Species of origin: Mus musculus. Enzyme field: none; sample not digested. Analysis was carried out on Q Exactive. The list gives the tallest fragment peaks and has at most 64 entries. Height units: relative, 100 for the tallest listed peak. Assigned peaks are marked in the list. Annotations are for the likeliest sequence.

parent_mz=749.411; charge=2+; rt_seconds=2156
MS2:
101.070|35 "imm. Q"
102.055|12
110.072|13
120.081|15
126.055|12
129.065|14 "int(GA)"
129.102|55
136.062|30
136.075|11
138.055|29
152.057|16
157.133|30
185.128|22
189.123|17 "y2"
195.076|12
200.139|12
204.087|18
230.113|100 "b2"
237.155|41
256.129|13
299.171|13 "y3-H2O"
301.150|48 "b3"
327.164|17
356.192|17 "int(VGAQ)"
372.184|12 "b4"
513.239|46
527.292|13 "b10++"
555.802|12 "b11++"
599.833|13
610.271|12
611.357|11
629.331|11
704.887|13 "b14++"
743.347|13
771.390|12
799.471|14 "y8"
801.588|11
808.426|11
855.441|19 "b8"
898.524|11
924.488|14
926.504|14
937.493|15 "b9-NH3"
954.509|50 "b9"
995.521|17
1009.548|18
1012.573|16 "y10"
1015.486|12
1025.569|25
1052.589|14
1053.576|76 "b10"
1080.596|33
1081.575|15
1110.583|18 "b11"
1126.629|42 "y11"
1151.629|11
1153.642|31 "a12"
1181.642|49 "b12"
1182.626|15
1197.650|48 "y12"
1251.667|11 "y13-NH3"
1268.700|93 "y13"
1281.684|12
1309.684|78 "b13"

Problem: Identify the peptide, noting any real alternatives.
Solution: {"TQAANNVRVVGAQVA": 0.99}

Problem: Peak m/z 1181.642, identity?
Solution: m/z 1181.642 is identified as b12, representing the first 12 residues (TQAANNVRVVGA), charge 1+.

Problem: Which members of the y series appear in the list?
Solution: y2, y8, y10, y11, y12 and y13.